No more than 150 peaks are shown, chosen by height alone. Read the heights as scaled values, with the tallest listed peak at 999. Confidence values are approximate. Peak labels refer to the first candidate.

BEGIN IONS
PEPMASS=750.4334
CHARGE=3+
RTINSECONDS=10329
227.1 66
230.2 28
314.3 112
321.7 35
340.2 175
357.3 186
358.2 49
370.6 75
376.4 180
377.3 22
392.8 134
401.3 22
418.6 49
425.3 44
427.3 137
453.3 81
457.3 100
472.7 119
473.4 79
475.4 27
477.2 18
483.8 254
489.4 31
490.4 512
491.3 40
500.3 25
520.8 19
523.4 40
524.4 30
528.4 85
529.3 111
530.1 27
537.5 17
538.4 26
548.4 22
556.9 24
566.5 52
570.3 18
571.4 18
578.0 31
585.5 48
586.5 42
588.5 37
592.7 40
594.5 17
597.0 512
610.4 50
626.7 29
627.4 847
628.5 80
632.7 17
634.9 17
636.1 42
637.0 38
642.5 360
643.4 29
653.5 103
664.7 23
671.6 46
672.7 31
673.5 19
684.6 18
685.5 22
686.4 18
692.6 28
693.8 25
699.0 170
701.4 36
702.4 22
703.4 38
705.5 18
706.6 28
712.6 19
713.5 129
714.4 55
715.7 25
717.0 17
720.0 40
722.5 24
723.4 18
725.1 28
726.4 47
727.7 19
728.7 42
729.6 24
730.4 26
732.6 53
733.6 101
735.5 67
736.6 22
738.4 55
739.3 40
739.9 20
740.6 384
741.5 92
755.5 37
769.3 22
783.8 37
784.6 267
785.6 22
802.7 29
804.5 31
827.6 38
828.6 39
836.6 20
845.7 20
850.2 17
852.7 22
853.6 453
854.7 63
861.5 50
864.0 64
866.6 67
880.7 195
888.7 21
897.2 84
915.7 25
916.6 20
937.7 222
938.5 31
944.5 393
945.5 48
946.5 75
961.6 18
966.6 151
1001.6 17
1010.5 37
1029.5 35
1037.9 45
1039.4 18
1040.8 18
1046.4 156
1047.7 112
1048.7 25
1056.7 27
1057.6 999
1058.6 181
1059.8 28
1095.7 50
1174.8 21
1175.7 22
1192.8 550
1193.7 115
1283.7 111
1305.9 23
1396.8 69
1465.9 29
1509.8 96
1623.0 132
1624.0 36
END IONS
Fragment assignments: y1 = 376.4 | y2 = 490.4 | y3 = 627.4 | y3++ = 314.3 | y4 = 740.6 | y5 = 853.6 | y5++ = 427.3 | y6 = 966.6 | y7 = 1095.7 | y8 = 1192.8 | y8++ = 597.0 | y9 = 1305.9 | y9++ = 653.5 | y10 = 1465.9 | y10++ = 733.6 | y12++ = 804.5 | y13++ = 861.5 | y14++ = 897.2 | b3 = 457.3 | b4 = 528.4 | b6 = 713.5 | b6++ = 357.3 | b7 = 784.6 | b8 = 944.5 | b8++ = 472.7 | b9 = 1057.6 | b9++ = 529.3 | b11 = 1283.7 | b12 = 1396.8 | b12++ = 699.0 | b13 = 1509.8 | b13++ = 755.5 | b14 = 1623.0 | b15++ = 880.7 | y4-H2O = 722.5 | b2-H2O = 340.2 | b5 or b11++ = 642.5 | b16++ or y15-H2O++ = 937.7 | y1 M+1 = 377.3 | y2 M+1 = 491.3 | y3 M+1 = 628.5 | b6 M+1 = 714.4 | y4 M+1 = 741.5 | b7 M+1 = 785.6 | y5 M+1 = 854.7 | b8 M+1 = 945.5 | b9 M+1 = 1058.6 | y8 M+1 = 1193.7 | b14 M+1 = 1624.0
Hits:
#1 (+229.16)-GAVANAAC(+57.02)LPELILHNK(+229.16) | near certain, 99%
Formula: C94[13C]8H171N25[15N]2O27S
Precursor mass error: +0.7 ppm
Order not shown by the fragments: G1-V3

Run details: Taxon: Homo sapiens. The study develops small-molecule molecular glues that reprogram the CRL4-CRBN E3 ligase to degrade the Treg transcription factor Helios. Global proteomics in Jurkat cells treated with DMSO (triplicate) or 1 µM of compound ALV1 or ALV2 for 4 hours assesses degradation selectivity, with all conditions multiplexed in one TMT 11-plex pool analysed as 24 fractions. Conditions of this sample: run type: fraction series; strain: Jurkat; material: cells; health: T-cell acute lymphoblastic leukemia cell line; time: 4 hours; tmt channels: vehicle (DMSO) x3, ALV1 1 µM, ALV2 1 µM; fraction: 22. For digestion, trypsin was used. Acquisition details: instrument Orbitrap Fusion Lumos, fragmentation CID. Fragments were measured at unit resolution, so match them within 0.5 m/z.